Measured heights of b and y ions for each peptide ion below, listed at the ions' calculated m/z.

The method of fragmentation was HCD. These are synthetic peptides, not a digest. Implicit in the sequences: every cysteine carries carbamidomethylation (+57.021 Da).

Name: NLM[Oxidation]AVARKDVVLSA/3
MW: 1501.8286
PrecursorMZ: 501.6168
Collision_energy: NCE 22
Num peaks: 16
177.087 64 y2
228.134 22 b2
290.171 5 y3
375.170 7 b3
446.207 4 b4
508.271 2 b9++
529.322 1 y10++
545.275 6 b5
557.805 4 b10++
564.840 20 y11++
607.340 24 b11++
616.312 2 b6
638.358 100 y12++
663.882 58 b12++
694.900 12 y13++
707.398 30 b13++

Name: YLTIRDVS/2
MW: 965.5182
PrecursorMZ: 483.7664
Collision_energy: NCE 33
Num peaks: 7
106.050 3 y1
277.155 8 b2
476.246 6 y4
589.330 13 y5
690.378 100 y6
762.414 6 b6
803.462 20 y7

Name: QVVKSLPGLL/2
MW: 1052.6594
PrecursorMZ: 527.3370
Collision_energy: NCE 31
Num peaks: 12
132.102 86 y1
228.134 42 b2
245.186 36 y2
327.203 9 b3
399.260 100 y4
405.248 9 b8++
461.790 10 b9++
655.414 18 b6
727.471 19 y7
809.488 36 b8
826.540 53 y8
922.572 20 b9

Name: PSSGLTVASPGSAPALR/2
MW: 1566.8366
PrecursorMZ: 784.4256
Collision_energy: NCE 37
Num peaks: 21
175.119 19 y1
185.092 19 b2
272.124 7 b3
288.203 2 y2
329.146 22 b4
442.230 13 b5
456.293 19 y4
543.277 7 b6
614.362 9 y6
642.346 4 b7
671.383 6 y7
713.383 2 b8
768.436 82 y8
855.468 60 y9
926.505 100 y10
1025.574 48 y11
1126.621 63 y12
1239.706 9 y13
1296.727 9 y14
1383.759 10 y15
1470.791 9 y16

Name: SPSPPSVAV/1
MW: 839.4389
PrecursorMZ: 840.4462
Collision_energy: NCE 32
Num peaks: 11
185.092 10 b2
272.124 3 b3
369.177 8 b4
466.230 2 b5
472.277 8 y5
553.262 4 b6
569.329 100 y6
652.330 11 b7
656.361 4 y7
723.367 5 b8
753.414 1 y8

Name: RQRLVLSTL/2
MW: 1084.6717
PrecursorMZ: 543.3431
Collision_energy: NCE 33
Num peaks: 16
132.102 39 y1
233.150 100 y2
277.680 17 b4++
285.167 10 b2
320.182 17 y3
327.214 28 b5++
383.756 38 b6++
427.272 70 b7++
433.266 7 y4
441.268 12 b3
465.293 6 y8++
477.796 77 b8++
554.352 6 b4
766.505 9 b6
801.519 13 y7
929.578 41 y8

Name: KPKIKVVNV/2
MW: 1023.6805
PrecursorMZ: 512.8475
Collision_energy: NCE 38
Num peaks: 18
118.086 16 y1
226.155 100 b2
232.129 55 y2
331.198 8 y3
347.752 11 b6++
354.250 8 b3
397.287 10 b7++
448.800 16 y8++
454.308 11 b8++
467.334 36 b4
558.361 25 y5
595.429 15 b5
671.445 19 y6
694.497 36 b6
793.566 40 b7
799.540 27 y7
896.593 52 y8
907.609 5 b8

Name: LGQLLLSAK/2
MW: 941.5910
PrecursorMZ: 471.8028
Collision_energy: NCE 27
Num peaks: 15
147.113 6 y1
171.113 23 b2
218.150 6 y2
266.179 2 y5++
299.171 40 b3
305.182 34 y3
386.750 11 y7++
412.255 11 b4
418.266 32 y4
525.340 6 b5
531.350 49 y5
638.424 1 b6
644.434 68 y6
772.493 30 y7
829.514 100 y8

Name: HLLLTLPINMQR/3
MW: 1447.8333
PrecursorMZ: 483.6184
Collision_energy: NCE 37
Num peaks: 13
175.119 28 y1
251.150 75 b2
303.178 9 y2
346.229 30 b6++
364.234 36 b3
379.703 12 y6++
434.218 15 y3
477.318 18 b4
548.261 100 y4
578.366 26 b5
661.345 55 y5
691.450 17 b6
758.398 90 y6

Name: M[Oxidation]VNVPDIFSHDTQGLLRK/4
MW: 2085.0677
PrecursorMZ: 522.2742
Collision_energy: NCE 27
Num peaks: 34
147.113 2 y1
247.111 18 b2
265.195 1 y4++
293.705 2 y5++
303.214 1 y2
356.537 2 y9+++
361.154 11 b3
385.547 3 y10+++
408.259 2 y7++
416.298 8 y3
434.570 10 y11+++
460.222 25 b4
465.772 3 y8++
472.265 16 y12+++
510.607 3 y13+++
529.382 2 y4
534.301 14 y9++
542.958 100 y14+++
575.981 11 y15+++
577.817 31 y10++
586.404 10 y5
613.995 3 y16+++
647.018 2 y17+++
651.352 46 y11++
672.302 9 b6
707.894 15 y12++
714.462 2 y6
765.407 14 y13++
785.386 5 b7
813.934 92 y14++
815.510 3 y7
863.468 1 y15++
920.489 1 y16++
930.537 2 y8

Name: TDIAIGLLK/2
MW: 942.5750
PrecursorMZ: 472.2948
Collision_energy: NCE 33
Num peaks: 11
147.113 15 y1
217.082 64 b2
260.197 29 y2
330.166 16 b3
373.281 8 y3
401.203 6 b4
430.302 41 y4
543.386 45 y5
614.424 100 y6
727.508 59 y7
842.535 20 y8

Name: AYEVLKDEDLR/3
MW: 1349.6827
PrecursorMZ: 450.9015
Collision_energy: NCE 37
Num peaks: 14
175.119 18 y1
235.108 10 b2
288.203 100 y2
364.150 2 b3
388.201 10 y6++
403.230 6 y3
444.743 5 y7++
532.273 16 y4
558.798 1 y9++
647.299 45 y5
775.394 30 y6
888.479 21 y7
987.547 3 y8
1116.589 1 y9

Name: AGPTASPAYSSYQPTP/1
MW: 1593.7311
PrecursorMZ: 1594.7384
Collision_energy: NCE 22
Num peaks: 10
816.389 16 b9
903.421 12 b10
990.453 8 b11
1110.510 20 y10
1153.516 22 b12
1197.542 7 y11
1281.575 100 b13
1378.627 4 b14
1466.680 7 y14
1479.675 29 b15